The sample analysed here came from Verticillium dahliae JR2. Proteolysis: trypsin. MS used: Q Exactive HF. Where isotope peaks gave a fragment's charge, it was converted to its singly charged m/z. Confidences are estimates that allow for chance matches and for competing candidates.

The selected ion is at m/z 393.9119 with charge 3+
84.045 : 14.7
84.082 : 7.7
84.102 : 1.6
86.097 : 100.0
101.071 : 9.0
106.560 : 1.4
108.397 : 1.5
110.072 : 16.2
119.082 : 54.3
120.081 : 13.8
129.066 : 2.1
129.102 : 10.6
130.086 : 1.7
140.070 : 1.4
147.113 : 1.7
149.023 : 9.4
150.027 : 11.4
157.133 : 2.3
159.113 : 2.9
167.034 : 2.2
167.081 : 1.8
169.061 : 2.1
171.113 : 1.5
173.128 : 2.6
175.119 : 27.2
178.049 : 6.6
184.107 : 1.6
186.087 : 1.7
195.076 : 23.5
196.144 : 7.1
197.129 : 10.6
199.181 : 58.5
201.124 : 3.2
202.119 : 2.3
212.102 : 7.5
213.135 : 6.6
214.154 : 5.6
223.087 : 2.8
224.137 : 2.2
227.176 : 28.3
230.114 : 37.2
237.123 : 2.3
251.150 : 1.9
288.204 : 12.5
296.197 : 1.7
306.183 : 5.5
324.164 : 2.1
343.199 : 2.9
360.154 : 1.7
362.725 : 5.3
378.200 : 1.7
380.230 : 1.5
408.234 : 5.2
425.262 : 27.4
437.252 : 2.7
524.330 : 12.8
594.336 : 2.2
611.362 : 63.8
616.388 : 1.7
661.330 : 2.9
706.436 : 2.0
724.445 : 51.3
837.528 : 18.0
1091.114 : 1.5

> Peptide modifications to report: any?
Modifications to report: none.

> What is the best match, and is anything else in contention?
- TQILLSVHIR 0.99

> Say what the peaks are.
84.045 Q-NH3 immonium, 86.097 L/I immonium, 101.071 Q immonium, 110.072 H immonium, 173.128 LS-CO internal, 175.119 y1, 199.181 IL-CO internal, 201.124 LS internal, 202.119 a2, 212.102 b2-H2O, 213.135 y3 2+, 227.176 IL internal, 230.114 b2, 251.150 HI internal, 288.204 y2, 306.183 y5 2+, 324.164 SVH internal, 343.199 b3, 362.725 y6 2+, 408.234 y3-NH3, 425.262 y3, 437.252 LSVH internal, 524.330 y4, 594.336 y5-NH3, 611.362 y5, 706.436 y6-H2O, 724.445 y6, 837.528 y7